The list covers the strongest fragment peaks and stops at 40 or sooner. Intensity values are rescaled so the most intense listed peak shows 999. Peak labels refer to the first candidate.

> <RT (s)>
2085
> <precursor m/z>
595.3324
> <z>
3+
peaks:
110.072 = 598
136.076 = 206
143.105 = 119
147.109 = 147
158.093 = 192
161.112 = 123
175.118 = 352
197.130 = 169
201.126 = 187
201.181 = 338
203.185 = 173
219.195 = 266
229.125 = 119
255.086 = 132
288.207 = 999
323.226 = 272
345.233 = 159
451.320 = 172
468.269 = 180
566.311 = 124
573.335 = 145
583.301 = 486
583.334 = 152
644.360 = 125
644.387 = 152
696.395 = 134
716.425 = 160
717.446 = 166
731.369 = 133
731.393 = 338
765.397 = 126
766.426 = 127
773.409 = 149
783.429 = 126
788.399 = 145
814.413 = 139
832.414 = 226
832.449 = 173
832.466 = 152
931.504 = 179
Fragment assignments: 175.118 -> y1 +R; 288.207 -> y2 +L; 716.425 -> y6; 731.393 -> b4; 832.449 -> b5 +T; 931.504 -> b6 +V; 158.093 -> y1-17; 468.269 -> y8-17^2+; 814.413 -> b5-18; 110.072 -> H immonium
Peptide call: [iTRAQ8plex]-Q[Ammonia-loss]LSDTVHSLLDLR - 0.40
Neutral mass: 1782.975 Da

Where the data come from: The sample was taken from Arachis hypogaea. The sample: run type: fraction series; material: shell; extract: high-pH reversed-phase peptide fraction; itraq channels: mixed treatment conditions. The protein sample was treated with trypsin for digestion. Source instrument: TripleTOF 5600.